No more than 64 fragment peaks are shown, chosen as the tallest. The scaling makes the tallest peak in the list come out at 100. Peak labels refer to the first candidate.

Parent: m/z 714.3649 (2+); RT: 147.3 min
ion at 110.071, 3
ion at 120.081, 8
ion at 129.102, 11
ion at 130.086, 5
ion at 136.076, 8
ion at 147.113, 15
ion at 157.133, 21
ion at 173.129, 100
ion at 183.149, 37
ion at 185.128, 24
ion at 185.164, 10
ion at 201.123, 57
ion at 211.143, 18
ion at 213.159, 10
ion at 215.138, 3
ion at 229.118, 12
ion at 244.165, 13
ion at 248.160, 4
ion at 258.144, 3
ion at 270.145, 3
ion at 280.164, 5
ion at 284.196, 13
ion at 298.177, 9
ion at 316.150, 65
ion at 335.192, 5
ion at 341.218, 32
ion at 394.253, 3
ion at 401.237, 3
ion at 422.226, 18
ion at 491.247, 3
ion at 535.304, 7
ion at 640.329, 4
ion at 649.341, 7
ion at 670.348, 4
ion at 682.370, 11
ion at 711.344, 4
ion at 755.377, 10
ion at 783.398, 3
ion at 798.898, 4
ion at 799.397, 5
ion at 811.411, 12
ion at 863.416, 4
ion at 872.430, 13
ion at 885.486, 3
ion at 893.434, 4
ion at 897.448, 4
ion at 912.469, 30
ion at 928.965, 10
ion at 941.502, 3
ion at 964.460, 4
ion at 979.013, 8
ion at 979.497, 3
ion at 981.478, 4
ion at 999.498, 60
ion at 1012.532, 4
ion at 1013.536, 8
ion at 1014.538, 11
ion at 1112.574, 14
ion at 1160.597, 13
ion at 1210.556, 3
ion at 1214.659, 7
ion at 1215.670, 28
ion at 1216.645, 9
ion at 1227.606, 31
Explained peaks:
- 173.129: a2
- 316.150: b3
- 999.498: y9
- 201.123: b2
- 1227.606: y11
- 912.469: y8
- 422.226: y4
- 147.113: y1
- 1112.574: y10
- 811.411: y7
- 229.118: int LN[Deamidated]
- 682.370: y6
- 129.102: y1-H2O
- 120.081: F immonium
- 535.304: y5
- 130.086: y1-NH3
- 335.192: y3
- 893.434: b8
- 248.160: y2
- 981.478: y9-H2O
- 491.247: y9-H2O 2+
Best hit: SLN[Deamidated]LSTEFISSTK, very high, 99%
Formula: C62H102N14O24
Calculated monoisotopic mass: 1426.7191 Da
Intensity explained: 55%

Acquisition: organism=Homo sapiens. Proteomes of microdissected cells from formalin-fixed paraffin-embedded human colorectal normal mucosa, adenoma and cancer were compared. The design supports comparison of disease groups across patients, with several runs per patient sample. Recorded for this sample: material: colorectal tissue, microdissected cells (FFPE); clinical group: adenoma. Enzyme used for proteolysis: trypsin. The fragments were produced by HCD.